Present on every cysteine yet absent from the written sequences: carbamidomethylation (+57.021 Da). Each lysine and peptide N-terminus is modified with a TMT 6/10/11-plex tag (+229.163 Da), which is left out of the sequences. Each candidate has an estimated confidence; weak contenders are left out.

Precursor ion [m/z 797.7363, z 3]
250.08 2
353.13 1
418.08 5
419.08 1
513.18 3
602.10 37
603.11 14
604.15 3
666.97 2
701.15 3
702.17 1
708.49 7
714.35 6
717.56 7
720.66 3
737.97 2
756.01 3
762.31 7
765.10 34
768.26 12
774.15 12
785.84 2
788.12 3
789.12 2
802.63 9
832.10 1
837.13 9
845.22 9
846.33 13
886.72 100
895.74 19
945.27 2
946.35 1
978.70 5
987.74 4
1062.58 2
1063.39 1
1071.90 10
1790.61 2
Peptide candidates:
1. FADVLGLEEETLGSVPSPACA: 90%
Modifications: only the fixed ones
Elemental formula: C102[13C]4H168N23[15N]O36S
Theoretical neutral mass: 2390.1878 Da
Precursor error: -0.3 ppm
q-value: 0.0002
Protein match: Ubiquitin carboxyl-terminal hydrolase isozyme L1 (Uchl1, Q9R0P9)
Peptide ends: one end was not made by the enzyme
Interpreted peaks:
886.72,b15-H2O²⁺
602.10,y6
765.10,b12-H2O²⁺
895.74,b15²⁺
603.11,y6 13C
846.33,b14²⁺
774.15,b12²⁺
1071.90,b19²⁺
845.22,y9
837.13,b14-H2O²⁺
802.63,b13²⁺
717.56,b11²⁺
708.49,b11-H2O²⁺
418.08,y4
987.74,b17²⁺
701.15,y7
788.12,y8
1062.58,b19-H2O²⁺
789.12,y8 13C
702.17,y7 13C
419.08,y4 13C

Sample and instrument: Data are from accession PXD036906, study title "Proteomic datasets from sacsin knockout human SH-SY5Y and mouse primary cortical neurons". Origin (species): Mus musculus. The proteins were cleaved with trypsin. Ion dissociation was performed by CID. The fragment scans are low resolution (about ±0.5 m/z).